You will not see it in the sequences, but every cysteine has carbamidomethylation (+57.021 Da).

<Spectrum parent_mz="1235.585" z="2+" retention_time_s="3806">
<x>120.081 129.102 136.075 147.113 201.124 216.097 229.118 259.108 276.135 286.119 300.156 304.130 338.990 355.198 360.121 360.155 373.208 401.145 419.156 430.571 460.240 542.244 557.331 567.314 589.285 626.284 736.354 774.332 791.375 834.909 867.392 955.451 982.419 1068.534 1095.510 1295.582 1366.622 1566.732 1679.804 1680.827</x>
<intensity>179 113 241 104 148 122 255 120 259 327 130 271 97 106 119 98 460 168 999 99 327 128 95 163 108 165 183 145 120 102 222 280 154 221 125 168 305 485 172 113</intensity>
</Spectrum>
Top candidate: VEANTEFISIAEAIDMFESPEK [high, 99%]
Modified residues: none; Chemical formula: C109H168N24O39S; Intensity explained: 49%; Cleavages seen: 13 of 21; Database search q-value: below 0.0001
Ions assigned: 147.113 -> y1, 373.208 -> y3, 460.240 -> y4, 589.285 -> y5, 736.354 -> y6, 867.392 -> y7, 982.419 -> y8, 1095.510 -> y9, 1295.582 -> y11, 1366.622 -> y12, 1566.732 -> y14, 229.118 -> b2, 300.156 -> b3, 129.102 -> y1-H2O, 355.198 -> y3-H2O, 626.284 -> b6-H2O, 774.332 -> b7-NH3, 201.124 -> a2, 216.097 -> NT internal, 120.081 -> Imm-F

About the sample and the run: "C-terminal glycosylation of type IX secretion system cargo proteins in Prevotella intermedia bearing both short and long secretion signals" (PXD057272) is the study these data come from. The sample originates from Prevotella intermedia ATCC 25611 = DSM 20706. Protein digestion was performed with trypsin. The instrument was Orbitrap Fusion Lumos.